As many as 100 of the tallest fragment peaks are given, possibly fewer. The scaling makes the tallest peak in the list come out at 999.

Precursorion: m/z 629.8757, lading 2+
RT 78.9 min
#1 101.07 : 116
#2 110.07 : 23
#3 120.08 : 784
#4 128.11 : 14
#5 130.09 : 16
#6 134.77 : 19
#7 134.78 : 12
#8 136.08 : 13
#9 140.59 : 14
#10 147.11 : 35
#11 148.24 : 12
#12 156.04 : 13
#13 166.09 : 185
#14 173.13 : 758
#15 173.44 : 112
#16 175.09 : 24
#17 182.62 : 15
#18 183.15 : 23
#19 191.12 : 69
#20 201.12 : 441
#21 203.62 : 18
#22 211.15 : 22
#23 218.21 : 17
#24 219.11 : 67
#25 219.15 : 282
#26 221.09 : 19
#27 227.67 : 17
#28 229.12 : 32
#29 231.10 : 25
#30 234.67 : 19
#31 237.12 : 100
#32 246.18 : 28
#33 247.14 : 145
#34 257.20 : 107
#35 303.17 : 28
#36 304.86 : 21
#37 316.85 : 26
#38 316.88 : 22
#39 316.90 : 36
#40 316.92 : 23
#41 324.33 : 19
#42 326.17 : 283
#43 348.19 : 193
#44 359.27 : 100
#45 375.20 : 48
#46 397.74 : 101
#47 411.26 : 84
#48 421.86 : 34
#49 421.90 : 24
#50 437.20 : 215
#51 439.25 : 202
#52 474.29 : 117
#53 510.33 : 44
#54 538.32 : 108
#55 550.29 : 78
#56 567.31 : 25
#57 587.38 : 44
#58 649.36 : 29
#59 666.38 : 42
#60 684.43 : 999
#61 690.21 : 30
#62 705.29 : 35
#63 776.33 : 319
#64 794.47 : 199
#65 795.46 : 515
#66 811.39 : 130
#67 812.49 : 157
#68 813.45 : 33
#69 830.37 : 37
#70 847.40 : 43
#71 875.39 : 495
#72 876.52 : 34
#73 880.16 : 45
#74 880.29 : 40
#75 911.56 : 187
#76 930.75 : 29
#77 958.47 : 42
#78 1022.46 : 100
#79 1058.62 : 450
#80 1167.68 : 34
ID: TVFVQPLDLVK [almost certain]
PTMs: none
Monoisotopic mass: 1257.7333 Da
Explained intensity: 67%
Protein match: Mitochondrial 2-oxoglutarate/malate carrier protein (SLC25A11, Q02978)
Residues: 36-46
What each peak is: y6 (684.43) | F immonium (120.08) | a2 (173.13) | y7-NH3 (795.46) | y9 (1058.62) | b2 (201.12) | PLD internal (326.17) | VF-CO internal (219.15) | PLDL internal (439.25) | y7-H2O (794.47) | b3 (348.19) | y8 (911.56) | y7 (812.49) | VF internal (247.14) | y4 (474.29) | Q immonium (101.07) | PLDLV internal (538.32) | y7-H2O++ (397.74) | y3 (359.27) | FVQ internal (375.20) | y5 (587.38) | y1 (147.11) | LD internal (229.12) | y2 (246.18) | PL-CO internal (183.15) | PL internal (211.15) | y1-NH3 (130.09)

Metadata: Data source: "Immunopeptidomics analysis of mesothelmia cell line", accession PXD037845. The biological material was derived from Homo sapiens. Digestion enzyme: none used. Source instrument: Orbitrap Fusion.